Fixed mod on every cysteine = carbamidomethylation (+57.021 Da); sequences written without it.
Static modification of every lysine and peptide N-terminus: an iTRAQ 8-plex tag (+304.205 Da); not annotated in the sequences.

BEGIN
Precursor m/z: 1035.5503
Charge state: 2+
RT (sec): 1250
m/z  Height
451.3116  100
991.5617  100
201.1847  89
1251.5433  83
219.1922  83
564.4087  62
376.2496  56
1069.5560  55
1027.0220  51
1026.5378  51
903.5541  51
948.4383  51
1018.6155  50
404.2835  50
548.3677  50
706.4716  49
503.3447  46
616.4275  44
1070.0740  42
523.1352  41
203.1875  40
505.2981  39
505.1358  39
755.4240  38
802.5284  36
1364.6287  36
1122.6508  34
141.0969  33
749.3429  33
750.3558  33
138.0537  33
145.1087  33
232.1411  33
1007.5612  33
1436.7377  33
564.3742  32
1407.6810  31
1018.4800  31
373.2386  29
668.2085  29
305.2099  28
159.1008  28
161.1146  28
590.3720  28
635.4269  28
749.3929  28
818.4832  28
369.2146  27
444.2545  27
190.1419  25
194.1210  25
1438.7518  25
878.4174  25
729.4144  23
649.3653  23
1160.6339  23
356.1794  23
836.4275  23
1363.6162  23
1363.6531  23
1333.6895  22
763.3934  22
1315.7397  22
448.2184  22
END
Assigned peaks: cleaved tag at 305.2099; b1+ at 376.2496; y1+ at 451.3116; b2+ at 505.2981; y2+ at 564.4087; y3+ at 635.4269; y4+ at 706.4716; b4+ at 749.3429; y5-NH3+ at 802.5284; b6+ at 948.4383; b7-NH3+ at 1018.4800; y7-NH3+ at 1018.6155; precursor-H2O++ at 1026.5378; precursor-NH3++ at 1027.0220; y8+ at 1122.6508; b9+ at 1251.5433; b10+ at 1364.6287
Candidate sequences:
  AEEDQASSEIAALK, confident, 99%
Elemental formula: C74[13C]14H148N22[15N]2O32 | Error: -11.7 ppm | Cleavages seen: 9 of 13 | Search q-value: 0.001 | Measured neutral mass: 2069.086 Da | Order taken from the database: E3-D4, Q5-A6, S7-E9

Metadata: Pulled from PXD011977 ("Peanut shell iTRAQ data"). The sample originates from Arachis hypogaea. Recorded for this sample: run type: fraction series; material: shell; extract: high-pH reversed-phase peptide fraction; itraq channels: mixed treatment conditions. Proteolysis: trypsin. Which instrument? TripleTOF 5600.